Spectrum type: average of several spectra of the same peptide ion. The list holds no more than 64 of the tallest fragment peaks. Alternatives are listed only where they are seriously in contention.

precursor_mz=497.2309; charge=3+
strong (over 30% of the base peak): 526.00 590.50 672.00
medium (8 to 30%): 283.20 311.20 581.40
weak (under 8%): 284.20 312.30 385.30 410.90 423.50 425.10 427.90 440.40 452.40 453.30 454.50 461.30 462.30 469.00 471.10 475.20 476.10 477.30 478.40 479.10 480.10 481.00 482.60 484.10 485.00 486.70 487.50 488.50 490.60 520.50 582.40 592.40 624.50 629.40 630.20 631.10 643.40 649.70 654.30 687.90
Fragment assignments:
- 526.00: y8^2+
- 590.50: y9^2+ +E
- 672.00: y10^2+ +Y
- 311.20: b2 +FY
- 461.30: b7^2+
- 581.40: y9-H2O^2+
- 283.20: a2
Match: FYEPVREDC[Carbamidomethyl]FK (confident, 99%)
Mods: carbamidomethylation on C9
Calculated mass: 1488.6708 Da
Explained intensity: 72%
Backbone bonds with an ion: 4 of 10
Protein's organism: Schizosaccharomyces pombe

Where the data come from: The sample originates from Schizosaccharomyces pombe. The technique used to fragment the peptides was CID. Low-resolution MS/MS; allow 0.5 m/z on fragment masses.